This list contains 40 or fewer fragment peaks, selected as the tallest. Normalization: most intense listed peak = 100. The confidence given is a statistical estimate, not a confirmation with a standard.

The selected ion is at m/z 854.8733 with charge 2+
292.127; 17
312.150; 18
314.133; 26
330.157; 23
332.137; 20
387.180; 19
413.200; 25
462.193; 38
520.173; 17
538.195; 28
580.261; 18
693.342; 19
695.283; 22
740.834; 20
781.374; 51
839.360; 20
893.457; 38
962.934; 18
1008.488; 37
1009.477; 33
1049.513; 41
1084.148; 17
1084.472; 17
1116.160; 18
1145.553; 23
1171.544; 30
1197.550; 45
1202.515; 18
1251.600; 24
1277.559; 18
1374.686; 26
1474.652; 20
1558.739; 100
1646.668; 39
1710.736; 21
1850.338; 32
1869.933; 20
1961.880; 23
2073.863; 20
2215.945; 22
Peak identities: 693.342 = y6, 893.457 = y8 +LS, 1008.488 = y9 +D, 1171.544 = y10 +Y, 1474.652 = y13 +GDM, 292.127 = b3 +AYG, 538.195 = b5 +DM, 387.180 = y3-NH3
Leading candidate: AYGDMYDLSTSTQEK - strong, 90%
Formula: C72H109N17O29S | Error: +1.3 ppm | Matched intensity: 19% | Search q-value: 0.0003 | Protein: Regulator of microtubule dynamics protein 2 (Rmdn2, Q8BSE0) | Position in protein: 223-237 | Neutral mass: 1707.732 Da | Residues the ladder does not order: A1-Y2, D4-M5, L8-S9, T10-K15

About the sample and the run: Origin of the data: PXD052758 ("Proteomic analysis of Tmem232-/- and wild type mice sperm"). Sample source (organism): Mus musculus. The sample: material: sperm from caudal epididymis; time: 8 weeks old; multiplexed genotypes: Tmem232 knockout and wild type. Digestion: trypsin. Source instrument: timsTOF Pro. Fragments with a clear isotope pattern were recalculated as singly charged ions.